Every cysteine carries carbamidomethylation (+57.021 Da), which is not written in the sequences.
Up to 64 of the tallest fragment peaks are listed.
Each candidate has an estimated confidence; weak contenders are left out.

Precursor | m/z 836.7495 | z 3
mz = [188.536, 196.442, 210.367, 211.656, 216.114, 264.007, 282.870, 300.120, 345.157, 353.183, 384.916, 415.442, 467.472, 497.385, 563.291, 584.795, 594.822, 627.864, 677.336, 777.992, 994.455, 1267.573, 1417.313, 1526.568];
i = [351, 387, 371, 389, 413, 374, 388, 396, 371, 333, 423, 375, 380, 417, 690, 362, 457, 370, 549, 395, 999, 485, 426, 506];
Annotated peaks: 563.291 is y_4, 677.336 is y_5, 994.455 is y_8, 1267.573 is y_10, 345.157 is internal ACL
Proposed peptide: LFQQLMPLAQACLTSENPYQR
Probability: 60%

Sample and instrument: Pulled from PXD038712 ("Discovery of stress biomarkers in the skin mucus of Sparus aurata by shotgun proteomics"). Taxonomy: Sparus aurata. The sample: material: skin mucus; treatment: hypoxia. Enzyme: trypsin. These spectra were measured on Q Exactive.